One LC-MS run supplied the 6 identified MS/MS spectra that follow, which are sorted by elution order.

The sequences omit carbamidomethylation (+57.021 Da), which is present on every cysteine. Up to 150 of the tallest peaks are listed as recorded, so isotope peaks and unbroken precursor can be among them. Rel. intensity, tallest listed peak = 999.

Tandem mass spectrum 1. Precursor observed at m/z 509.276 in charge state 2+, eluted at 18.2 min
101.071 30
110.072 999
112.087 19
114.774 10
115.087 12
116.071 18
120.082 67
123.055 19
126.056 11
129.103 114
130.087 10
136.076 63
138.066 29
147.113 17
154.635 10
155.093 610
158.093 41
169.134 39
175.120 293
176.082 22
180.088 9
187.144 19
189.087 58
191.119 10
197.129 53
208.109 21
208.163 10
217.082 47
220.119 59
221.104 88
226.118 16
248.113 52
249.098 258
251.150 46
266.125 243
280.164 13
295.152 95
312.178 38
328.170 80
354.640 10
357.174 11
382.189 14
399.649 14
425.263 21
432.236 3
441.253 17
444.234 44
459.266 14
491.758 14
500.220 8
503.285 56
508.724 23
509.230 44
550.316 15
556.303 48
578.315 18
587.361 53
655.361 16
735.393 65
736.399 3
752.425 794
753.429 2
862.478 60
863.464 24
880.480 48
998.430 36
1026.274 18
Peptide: HQPVMLHR
Chance of being right: 99%
Calculated mass: 1016.5338 Da | Explained intensity: 66% | Bond coverage: 6 of 7
Peak assignments: y1 at 175.120, y2 at 312.178, y3 at 425.263, y4 at 556.303, y6 at 752.425, y7 at 880.480, b2 at 266.125, y1-NH3 at 158.093, y2-NH3 at 295.152, y6-NH3 at 735.393, y7-NH3 at 863.464, y7-NH3 2+ at 432.236, b2-H2O at 248.113, b2-NH3 at 249.098, b4-H2O at 444.234, int. PV-CO at 169.134, int. PV at 197.129, int. QP at 226.118, int. LH at 251.150, int. PVM at 328.170, int. MLH at 382.189, int. PVML at 441.253, int. PVMLH at 578.315, Q immonium at 101.071, H immonium at 110.072, R-NH3 immonium at 112.087, y6-NH3 isotope at 736.399, y6 isotope at 753.429

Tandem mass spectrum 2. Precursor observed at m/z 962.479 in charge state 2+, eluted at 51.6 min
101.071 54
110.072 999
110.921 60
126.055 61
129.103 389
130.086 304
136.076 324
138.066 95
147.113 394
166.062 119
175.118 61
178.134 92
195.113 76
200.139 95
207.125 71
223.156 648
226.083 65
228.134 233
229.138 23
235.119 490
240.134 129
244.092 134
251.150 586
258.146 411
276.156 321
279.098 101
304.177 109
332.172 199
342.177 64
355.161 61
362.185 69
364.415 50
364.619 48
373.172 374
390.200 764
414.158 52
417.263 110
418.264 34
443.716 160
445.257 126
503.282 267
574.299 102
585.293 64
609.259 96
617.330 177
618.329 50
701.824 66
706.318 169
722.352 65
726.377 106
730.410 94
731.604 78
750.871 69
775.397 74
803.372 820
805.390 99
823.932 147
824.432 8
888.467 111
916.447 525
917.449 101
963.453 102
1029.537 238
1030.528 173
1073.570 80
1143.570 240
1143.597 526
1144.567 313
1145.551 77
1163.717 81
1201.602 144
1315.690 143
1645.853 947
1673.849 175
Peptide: YDPPHIEGGDILNINEK
Chance of being right: 99%
Calculated mass: 1922.9374 Da | Explained intensity: 45% | Bond coverage: 9 of 16
Peak assignments: y1 at 147.113, y2 at 276.156, y3 at 390.200, y4 at 503.282, y5 at 617.330, y6 at 730.410, y11 at 1201.602, y13 2+ at 726.377, y15 at 1645.853, b2 at 279.098, y1-H2O at 129.103, y1-NH3 at 130.086, y2-H2O at 258.146, y3-NH3 at 373.172, int. EGG-H2O at 226.083, int. EGG at 244.092, int. PPH at 332.172, int. NIN at 342.177, int. PPHI at 445.257, int. PPHIE at 574.299, H immonium at 110.072, Y immonium at 136.076, y5 isotope at 618.329

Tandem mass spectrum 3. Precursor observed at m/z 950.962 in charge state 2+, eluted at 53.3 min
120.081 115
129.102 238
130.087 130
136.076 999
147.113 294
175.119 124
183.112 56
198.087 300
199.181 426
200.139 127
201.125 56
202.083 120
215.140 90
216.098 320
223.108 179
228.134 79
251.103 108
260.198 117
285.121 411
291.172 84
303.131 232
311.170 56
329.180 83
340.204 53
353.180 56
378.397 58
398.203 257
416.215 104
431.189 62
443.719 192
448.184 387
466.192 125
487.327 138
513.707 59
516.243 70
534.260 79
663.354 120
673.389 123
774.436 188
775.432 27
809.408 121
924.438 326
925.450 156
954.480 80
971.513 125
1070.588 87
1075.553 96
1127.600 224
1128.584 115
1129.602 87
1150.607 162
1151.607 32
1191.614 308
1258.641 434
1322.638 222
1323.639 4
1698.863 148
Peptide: YSNTLMGVNM(+15.99)TGENLLK
Chance of being right: 95%
Calculated mass: 1899.9070 Da | Explained intensity: 56% | Bond coverage: 9 of 16
Peak assignments: y1 at 147.113, y2 at 260.198, y4 at 487.327, y6 at 673.389, y7 at 774.436, y11 at 1191.614, y12 at 1322.638, b2 at 251.103, b4 at 466.192, y1-H2O at 129.102, y1-NH3 at 130.087, y9-CH4SO at 971.513, y10-CH4SO at 1070.588, y11-CH4SO at 1127.600, y12-CH4SO at 1258.641, b4-H2O at 448.184, a2 at 223.108, int. SNT-H2O at 285.121, int. SNT at 303.131, int. NTL-H2O at 311.170, int. NTL at 329.180, int. SNTL at 416.215, Y immonium at 136.076, y7 isotope at 775.432, y12 isotope at 1323.639

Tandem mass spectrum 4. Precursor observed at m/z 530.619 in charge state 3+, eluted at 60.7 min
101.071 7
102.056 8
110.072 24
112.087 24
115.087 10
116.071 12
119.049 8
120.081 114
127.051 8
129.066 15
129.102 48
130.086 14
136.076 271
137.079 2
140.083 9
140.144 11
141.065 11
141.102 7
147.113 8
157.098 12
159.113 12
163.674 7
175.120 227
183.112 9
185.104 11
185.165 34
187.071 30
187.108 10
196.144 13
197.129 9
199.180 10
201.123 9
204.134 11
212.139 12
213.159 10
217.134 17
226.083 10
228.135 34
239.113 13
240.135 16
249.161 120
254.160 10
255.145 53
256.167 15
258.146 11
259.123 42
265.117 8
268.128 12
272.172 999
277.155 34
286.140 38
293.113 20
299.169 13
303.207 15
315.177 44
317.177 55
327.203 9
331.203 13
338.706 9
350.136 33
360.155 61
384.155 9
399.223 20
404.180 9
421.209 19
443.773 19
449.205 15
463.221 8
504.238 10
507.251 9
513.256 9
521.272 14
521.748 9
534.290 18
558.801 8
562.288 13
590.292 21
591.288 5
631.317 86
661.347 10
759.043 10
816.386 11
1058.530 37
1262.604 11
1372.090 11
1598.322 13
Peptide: LYEGVVLNAPFDPR
Chance of being right: 99%
Calculated mass: 1588.8249 Da | Explained intensity: 77% | Bond coverage: 8 of 13
Peak assignments: y1 at 175.120, y2 at 272.172, y5 at 631.317, y7 at 816.386, b2 at 277.155, b4 at 463.221, b5 at 562.288, b6 at 661.347, y2-H2O at 254.160, y2-NH3 at 255.145, y4-NH3 2+ at 259.123, a2 at 249.161, a5 at 534.290, int. GV-CO at 129.102, int. GV at 157.098, int. VL-CO at 185.165, int. EG at 187.071, int. VL at 213.159, int. LN at 228.135, int. GVV at 256.167, int. YE-CO at 265.117, int. EGV-H2O at 268.128, int. EGV at 286.140, int. YE at 293.113, int. VLN at 327.203, int. YEG at 350.136, int. PFD at 360.155, int. YEGV at 449.205, E immonium at 102.056, R-NH3 immonium at 112.087, F immonium at 120.081, Y immonium at 136.076, Y immonium isotope at 137.079

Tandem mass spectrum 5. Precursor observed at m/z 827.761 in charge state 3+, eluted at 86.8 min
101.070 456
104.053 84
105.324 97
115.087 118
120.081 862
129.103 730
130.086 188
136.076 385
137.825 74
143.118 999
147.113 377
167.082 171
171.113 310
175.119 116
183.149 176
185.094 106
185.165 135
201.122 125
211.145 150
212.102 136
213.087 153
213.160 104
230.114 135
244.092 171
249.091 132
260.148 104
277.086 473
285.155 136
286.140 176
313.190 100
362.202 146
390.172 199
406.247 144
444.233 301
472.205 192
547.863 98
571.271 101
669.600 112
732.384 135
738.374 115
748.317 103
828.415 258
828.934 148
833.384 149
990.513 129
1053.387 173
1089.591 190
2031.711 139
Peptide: M(+15.99)ELTQEFIDGLVVNEIDIMKK
Chance of being right: 90%
Calculated mass: 2480.2542 Da | Explained intensity: 44% | Bond coverage: 7 of 20
Peak assignments: y1 at 147.113, y3 at 406.247, y8 at 990.513, y9 at 1089.591, b2 at 277.086, b3 at 390.172, b6 at 748.317, y1-H2O at 129.103, y1-NH3 at 130.086, b2-CH4SO at 213.087, a2 at 249.091, int. IDG at 286.140, int. NEID at 472.205, Q immonium at 101.070, M immonium at 104.053, F immonium at 120.081

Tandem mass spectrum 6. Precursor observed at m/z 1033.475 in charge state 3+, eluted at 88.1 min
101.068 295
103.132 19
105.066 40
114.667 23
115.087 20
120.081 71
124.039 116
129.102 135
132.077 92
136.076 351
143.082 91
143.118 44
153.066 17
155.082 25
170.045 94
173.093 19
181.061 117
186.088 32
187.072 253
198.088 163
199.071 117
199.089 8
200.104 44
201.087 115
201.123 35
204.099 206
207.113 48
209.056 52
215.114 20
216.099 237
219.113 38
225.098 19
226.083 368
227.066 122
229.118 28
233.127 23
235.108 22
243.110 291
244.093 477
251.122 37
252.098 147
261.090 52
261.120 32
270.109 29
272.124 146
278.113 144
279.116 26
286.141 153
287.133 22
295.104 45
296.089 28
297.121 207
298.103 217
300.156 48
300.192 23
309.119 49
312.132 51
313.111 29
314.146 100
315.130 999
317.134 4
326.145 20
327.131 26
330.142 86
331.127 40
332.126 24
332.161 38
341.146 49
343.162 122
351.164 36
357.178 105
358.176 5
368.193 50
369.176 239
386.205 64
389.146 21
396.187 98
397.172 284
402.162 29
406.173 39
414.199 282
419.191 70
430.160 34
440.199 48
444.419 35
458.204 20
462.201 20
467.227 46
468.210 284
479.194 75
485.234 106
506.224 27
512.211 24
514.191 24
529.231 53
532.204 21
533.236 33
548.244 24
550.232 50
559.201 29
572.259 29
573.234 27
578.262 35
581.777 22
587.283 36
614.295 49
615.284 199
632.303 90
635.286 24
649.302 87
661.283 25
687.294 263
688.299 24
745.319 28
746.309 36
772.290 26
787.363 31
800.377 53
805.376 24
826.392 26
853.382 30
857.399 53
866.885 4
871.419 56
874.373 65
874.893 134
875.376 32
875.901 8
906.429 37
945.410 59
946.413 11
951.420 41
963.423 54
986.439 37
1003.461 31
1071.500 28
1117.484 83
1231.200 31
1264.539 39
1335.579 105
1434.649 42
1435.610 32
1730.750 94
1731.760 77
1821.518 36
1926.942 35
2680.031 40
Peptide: QDAVAFMEAVKEDAQDIAAEAAYNQSQNA
Chance of being right: 90%
Calculated mass: 3097.3935 Da | Explained intensity: 66% | Bond coverage: 12 of 28
Peak assignments: y2 at 204.099, y3 at 332.161, y4 at 419.191, y6 at 661.283, b2 at 244.093, b3 at 315.130, b4 at 414.199, b5 at 485.234, b6 at 632.303, b9 at 963.423, b13 at 1434.649, b16 2+ at 874.893, y2-H2O at 186.088, y2-NH3 at 187.072, y3-H2O at 314.146, y4-NH3 at 402.162, y5-H2O at 529.231, b2-H2O at 226.083, b2-NH3 at 227.066, b3-H2O at 297.121, b3-NH3 at 298.103, b4-H2O at 396.187, b4-NH3 at 397.172, b5-H2O at 467.227, b5-NH3 at 468.210, b6-H2O at 614.295, b6-NH3 at 615.284, b7-NH3 at 746.309, b8-H2O at 874.373, b9-H2O at 945.410, b11-NH3 2+ at 587.283, b16-H2O at 1730.750, a2 at 216.099, a3 at 287.133, a4 at 386.205, int. AA-CO at 115.087, int. AA at 143.082, int. EA-CO at 173.093, int. AQ at 200.104, int. EA at 201.087, int. DI-CO at 201.123, int. AY-CO at 207.113, int. NQ-CO at 215.114, int. AF at 219.113, int. DI at 229.118, int. AY at 235.108, int. NQ at 243.110, int. FM-CO at 251.122, int. ME at 261.090, int. AAE at 272.124, int. YN at 278.113, int. FM at 279.116, int. DAV at 286.141, int. EAV at 300.156, int. NQS-H2O at 312.132, int. NQS at 330.142, int. MEA at 332.126, int. AAEA at 343.162, int. QDI at 357.178, int. YNQ at 406.173, int. DAQD at 430.160, int. AFME at 479.194, F immonium at 120.081, Y immonium at 136.076, b8-H2O isotope at 875.376, b9-H2O isotope at 946.413, b16-H2O isotope at 1731.760

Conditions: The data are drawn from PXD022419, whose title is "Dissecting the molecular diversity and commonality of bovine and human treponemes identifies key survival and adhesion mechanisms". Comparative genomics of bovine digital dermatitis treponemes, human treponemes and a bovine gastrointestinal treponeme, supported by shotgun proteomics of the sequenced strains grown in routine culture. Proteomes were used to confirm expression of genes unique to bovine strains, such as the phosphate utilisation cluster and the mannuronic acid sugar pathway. Sample conditions: material: cell pellet. Enzyme used for proteolysis: trypsin. Spectra were acquired on Q Exactive.